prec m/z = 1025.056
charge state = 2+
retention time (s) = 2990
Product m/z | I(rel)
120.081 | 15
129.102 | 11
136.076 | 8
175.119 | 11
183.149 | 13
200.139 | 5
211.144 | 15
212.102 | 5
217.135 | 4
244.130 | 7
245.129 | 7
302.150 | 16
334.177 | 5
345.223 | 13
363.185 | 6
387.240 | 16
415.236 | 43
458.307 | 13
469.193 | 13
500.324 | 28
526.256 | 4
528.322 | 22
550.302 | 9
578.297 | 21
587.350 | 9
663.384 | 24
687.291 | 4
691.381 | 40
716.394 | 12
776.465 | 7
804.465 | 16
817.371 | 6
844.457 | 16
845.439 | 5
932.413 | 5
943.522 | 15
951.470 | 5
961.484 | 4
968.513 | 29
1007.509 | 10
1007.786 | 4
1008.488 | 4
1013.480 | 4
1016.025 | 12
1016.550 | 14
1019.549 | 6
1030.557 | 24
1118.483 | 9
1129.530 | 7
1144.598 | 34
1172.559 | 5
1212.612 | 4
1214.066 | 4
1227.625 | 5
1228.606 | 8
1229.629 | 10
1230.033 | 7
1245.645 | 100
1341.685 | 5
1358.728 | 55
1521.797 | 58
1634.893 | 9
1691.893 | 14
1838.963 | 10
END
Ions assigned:
175.12  y1 +R
345.22  y3 +GL
458.31  y4 +I
587.35  y5 +E
716.39  y6 +E
844.46  y7 +Q
943.52  y8 +V
1030.56  y9 +S
1144.60  y10 +N
1245.65  y11 +T
1358.73  y12 +I
1521.80  y13 +Y
1634.89  y14 +L
1691.89  y15 +G
1838.96  y16 +F
968.51  y17(2+) +P
211.14  b2 +LP
415.24  b4 +FG
528.32  b5 +L
691.38  b6 +Y
804.47  b7 +I
1019.55  b9 +TN
1227.63  y11-H2O
1228.61  y11-NH3
1341.69  y12-NH3
183.15  a2
387.24  a4
500.32  a5
663.38  a6
1016.55  precursor-NH3(2+)
217.14  int. PF-CO
245.13  int. PF
302.15  int. PFG
334.18  int. GLY
578.30  int. PFGLY
120.08  F immonium
136.08  Y immonium
Best match: LPFGLYITNSVQEEIGLR
Confidence: very strong, 99%
Elemental formula: C94H149N23O28 | Monoisotopic mass: 2048.0942 Da | Backbone bonds with an ion: 16 of 17 | Source protein: Cellulase (Celly_0304, F0RHN0) | Species: Cellulophaga lytica | Precursor neutral mass: 2048.097 Da | Residues the ladder does not order: G16-L17

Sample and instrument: The study's record names Cellulophaga lytica and Pseudosulfitobacter pseudonitzschiae. Conditions of this sample: material: cells from agar colonies; medium: RMAR agar (1.2% agar). Protease used: trypsin. Fragmentation: HCD; instrument: Orbitrap Exploris 480.